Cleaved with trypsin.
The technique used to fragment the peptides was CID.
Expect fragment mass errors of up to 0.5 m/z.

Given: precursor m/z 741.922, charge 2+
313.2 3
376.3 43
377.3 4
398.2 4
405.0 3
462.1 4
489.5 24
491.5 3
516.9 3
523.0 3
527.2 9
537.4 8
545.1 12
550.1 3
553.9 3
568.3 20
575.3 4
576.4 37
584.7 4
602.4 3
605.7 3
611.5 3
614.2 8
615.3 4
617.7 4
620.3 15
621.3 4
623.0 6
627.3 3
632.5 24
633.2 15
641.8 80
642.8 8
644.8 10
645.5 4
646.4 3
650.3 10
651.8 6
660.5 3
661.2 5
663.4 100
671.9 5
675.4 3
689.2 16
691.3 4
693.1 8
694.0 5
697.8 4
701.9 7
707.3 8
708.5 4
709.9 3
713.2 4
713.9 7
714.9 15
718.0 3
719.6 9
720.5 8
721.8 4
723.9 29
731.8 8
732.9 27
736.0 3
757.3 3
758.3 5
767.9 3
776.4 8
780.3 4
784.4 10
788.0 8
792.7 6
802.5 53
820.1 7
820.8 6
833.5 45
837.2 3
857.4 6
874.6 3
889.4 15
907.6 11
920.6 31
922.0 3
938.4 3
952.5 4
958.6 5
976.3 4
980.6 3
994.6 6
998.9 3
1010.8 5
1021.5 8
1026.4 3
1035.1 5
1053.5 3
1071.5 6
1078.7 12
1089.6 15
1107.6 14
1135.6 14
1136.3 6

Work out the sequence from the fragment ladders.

A neutral mass of 1481.829 Da follows from the precursor at m/z 741.922 with charge 2+.

y ladder, starting at 19.018 for water plus a proton, read from the C-terminus:
y1 376.3: +357.3 = K(+229.16)
y2 489.5: +113.2 = L/I
y3 576.4: +86.9 = S
y4 663.4: +87.0 = S
y5 776.4: +113.0 = L/I
y6 833.5: +57.1 = G
y7 920.6: +87.1 = S
y8 1021.5: +100.9 = T
y9 1078.7: +57.2 = G
y10 1135.6: +56.9 = G
The last y ion falls 347.2 short of MH+, which corresponds to a gap, left open

b series, N-terminal residue first, counted from a proton (1.007):
b? 650.3: +649.3 = a gap, left open
b? 707.3: +57.0 = G
b? 907.6: +200.3 = a mass that would fit A + E, or L/I + S, or T + V
b? 1107.6: +200.0 = a mass that would fit A + E, or L/I + S, or T + V
From the last b ion to the whole peptide (MH+ - H2O): 357.2 = K(+229.16)

Partial sequence: [347.2]GGTSGLSSLK(+229.16). Any L could be I.

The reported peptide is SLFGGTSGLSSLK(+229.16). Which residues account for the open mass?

SLF accounts for the 347.2 gap (calc. 347.185).
The whole peptide comes to 1481.829 Da, against 1481.829 measured.

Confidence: very high
Ions assigned:
mz,ion
376.3,y(1)
489.5,y(2)
576.4,y(3)
663.4,y(4)
776.4,y(5)
833.5,y(6)
920.6,y(7)
1021.5,y(8)
1078.7,y(9)
1135.6,y(10)
568.3,y(10)^2
641.8,y(11)^2
650.3,b(7)
707.3,b(8)
907.6,b(10)
1107.6,b(12)
802.5,b(9)-H2O
889.4,b(10)-H2O
1089.6,b(12)-H2O
732.9,prec-H2O^2
708.5,b(8) M+1